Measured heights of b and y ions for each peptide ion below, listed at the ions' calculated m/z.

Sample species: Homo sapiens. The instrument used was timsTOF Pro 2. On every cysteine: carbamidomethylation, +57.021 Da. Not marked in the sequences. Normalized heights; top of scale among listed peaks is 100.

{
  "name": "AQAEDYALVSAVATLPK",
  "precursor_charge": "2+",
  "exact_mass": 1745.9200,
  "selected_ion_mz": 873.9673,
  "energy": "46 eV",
  "msms": [[357.25, 37, "y3"], [400.18, 71, "b4"], [515.21, 55, "b5"], [699.44, 50, "y7"], [749.31, 29, "b7"], [786.47, 24, "y8"], [862.39, 24, "b8"], [885.54, 39, "y9"], [998.62, 100, "y10"], [1069.66, 47, "y11"], [1476.79, 42, "y14"]]
}

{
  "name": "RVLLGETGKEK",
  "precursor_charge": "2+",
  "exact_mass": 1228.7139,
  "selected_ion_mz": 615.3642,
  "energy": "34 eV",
  "msms": [[276.16, 63, "y2"], [404.25, 73, "y3"], [562.32, 63, "y5"], [668.41, 67, "b6"], [748.38, 93, "y7"], [769.46, 80, "b7"], [826.48, 100, "b8"], [861.47, 65, "y8"], [954.57, 50, "b9"], [1083.62, 51, "b10"]]
}

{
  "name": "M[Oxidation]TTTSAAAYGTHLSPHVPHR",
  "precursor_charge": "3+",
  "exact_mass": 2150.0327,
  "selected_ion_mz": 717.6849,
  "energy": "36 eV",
  "msms": [[249.09, 76, "b2"], [409.23, 70, "y3"], [415.23, 61, "y7(2+)"], [508.30, 31, "y4"], [540.30, 60, "y9(2+)"], [605.26, 53, "b12(2+)"], [609.25, 71, "b6"], [619.33, 82, "y11(2+)"], [645.36, 38, "y5"], [700.86, 100, "y12(2+)"], [736.38, 51, "y13(2+)"], [742.41, 22, "y6"], [771.90, 91, "y14(2+)"], [829.44, 55, "y7"], [850.93, 52, "y16(2+)"], [901.46, 53, "y17(2+)"], [951.98, 50, "y18(2+)"], [1079.59, 87, "y9"], [1237.65, 47, "y11"], [1471.76, 77, "y13"]]
}

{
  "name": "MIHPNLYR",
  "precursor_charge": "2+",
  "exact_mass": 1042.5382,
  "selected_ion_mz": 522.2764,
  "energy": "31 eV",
  "msms": [[382.19, 47, "b3"], [565.31, 19, "y4"], [662.36, 100, "y5"], [799.42, 30, "y6"], [912.51, 17, "y7"]]
}

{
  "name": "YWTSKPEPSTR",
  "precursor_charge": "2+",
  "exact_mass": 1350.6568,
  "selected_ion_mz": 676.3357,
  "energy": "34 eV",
  "msms": [[451.20, 71, "b3"], [460.25, 99, "y4"], [538.23, 100, "b4"], [589.29, 94, "y5"], [686.35, 87, "y6"], [901.47, 72, "y8"], [1002.52, 40, "y9"], [1177.55, 41, "b10"]]
}

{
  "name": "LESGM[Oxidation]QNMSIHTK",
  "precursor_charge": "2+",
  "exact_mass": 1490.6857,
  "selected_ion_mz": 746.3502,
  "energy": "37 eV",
  "msms": [[243.13, 91, "b2"], [248.16, 55, "y2"], [385.22, 100, "y3"], [387.19, 56, "b4"], [498.30, 66, "y4"], [534.22, 39, "b5"], [585.34, 86, "y5"], [662.28, 40, "b6"], [716.38, 58, "y6"], [830.42, 98, "y7"], [958.48, 43, "y8"], [994.40, 30, "b9"], [1105.51, 49, "y9"], [1162.53, 29, "y10"], [1244.54, 38, "b11"], [1249.57, 33, "y11"], [1378.61, 6, "y12"]]
}

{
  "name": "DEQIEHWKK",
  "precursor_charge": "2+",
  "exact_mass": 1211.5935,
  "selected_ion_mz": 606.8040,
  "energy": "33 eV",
  "msms": [[275.21, 66, "y2"], [373.14, 100, "b3"], [461.29, 72, "y3"], [486.22, 76, "b4"], [598.35, 62, "y4"], [615.26, 97, "b5"], [727.39, 74, "y5"], [840.47, 32, "y6"], [938.40, 40, "b7"], [968.53, 48, "y7"], [1066.50, 49, "b8"]]
}

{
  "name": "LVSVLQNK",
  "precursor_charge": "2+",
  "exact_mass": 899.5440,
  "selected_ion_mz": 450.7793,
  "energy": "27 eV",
  "msms": [[213.16, 33, "b2"], [261.16, 31, "y2"], [389.21, 28, "y3"], [502.30, 30, "y4"], [601.37, 32, "y5"], [688.40, 63, "y6"], [787.47, 100, "y7"]]
}

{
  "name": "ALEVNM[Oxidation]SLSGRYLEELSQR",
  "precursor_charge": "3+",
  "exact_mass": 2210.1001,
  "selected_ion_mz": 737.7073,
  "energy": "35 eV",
  "msms": [[669.33, 77, "b12(2+)"], [669.34, 63, "y11(2+)"], [725.87, 36, "b13(2+)"], [725.89, 68, "y12(2+)"], [761.35, 48, "b7"], [874.43, 58, "b8"], [1014.00, 100, "y17(2+)"], [1018.49, 40, "b10"], [1019.00, 28, "b18(2+)"], [1337.65, 13, "b12"], [1337.68, 36, "y11"]]
}

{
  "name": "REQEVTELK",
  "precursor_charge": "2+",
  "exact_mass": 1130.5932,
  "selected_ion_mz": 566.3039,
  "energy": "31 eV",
  "msms": [[260.20, 100, "y2"], [490.29, 22, "y4"], [642.32, 55, "b5"], [743.37, 27, "b6"], [872.41, 50, "b7"], [985.49, 33, "b8"]]
}

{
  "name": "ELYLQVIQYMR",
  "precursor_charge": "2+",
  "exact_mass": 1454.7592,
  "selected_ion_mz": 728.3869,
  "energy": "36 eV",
  "msms": [[243.13, 53, "b2"], [469.22, 89, "y3"], [519.28, 27, "b4"], [597.28, 100, "y4"], [710.37, 54, "y5"], [809.43, 86, "y6"], [937.49, 65, "y7"], [1050.58, 83, "y8"], [1213.64, 42, "y9"]]
}

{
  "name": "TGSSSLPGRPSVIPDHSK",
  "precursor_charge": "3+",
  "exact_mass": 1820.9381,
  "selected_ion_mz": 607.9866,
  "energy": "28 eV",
  "msms": [[420.17, 100, "b5"], [533.26, 90, "b6"], [583.28, 90, "y5"], [645.35, 100, "y12(2+)"], [696.37, 46, "y6"], [701.89, 50, "y13(2+)"], [745.41, 68, "y14(2+)"], [788.93, 63, "y15(2+)"], [832.44, 82, "y16(2+)"]]
}